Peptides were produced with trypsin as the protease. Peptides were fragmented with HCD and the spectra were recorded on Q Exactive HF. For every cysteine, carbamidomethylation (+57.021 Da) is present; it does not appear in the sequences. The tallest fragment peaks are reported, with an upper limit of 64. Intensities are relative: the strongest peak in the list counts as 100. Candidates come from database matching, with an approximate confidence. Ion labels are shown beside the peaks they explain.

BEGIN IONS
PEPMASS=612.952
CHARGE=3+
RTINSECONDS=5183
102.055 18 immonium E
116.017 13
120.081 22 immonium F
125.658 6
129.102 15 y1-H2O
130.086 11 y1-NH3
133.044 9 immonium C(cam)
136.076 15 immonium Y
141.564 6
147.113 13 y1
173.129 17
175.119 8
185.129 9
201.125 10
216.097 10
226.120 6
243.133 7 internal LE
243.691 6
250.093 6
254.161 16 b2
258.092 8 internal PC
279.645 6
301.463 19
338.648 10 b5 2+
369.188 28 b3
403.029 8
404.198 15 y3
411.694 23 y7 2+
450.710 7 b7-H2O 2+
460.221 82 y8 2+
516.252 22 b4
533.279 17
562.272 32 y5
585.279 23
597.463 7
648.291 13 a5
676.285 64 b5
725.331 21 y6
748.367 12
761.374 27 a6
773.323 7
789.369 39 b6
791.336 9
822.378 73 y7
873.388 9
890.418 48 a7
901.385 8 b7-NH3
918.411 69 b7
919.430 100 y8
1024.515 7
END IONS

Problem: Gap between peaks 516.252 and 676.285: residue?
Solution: Peak-to-peak difference 160.033; matches cysteine (C) with carbamidomethylation, residue mass 160.031.

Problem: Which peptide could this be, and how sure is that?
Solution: RPDFCLEPPYTGPCK
ID confidence: high

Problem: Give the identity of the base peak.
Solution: m/z 919.430 is y8: the last 8 residues (PPYTGPCK), charge 1+.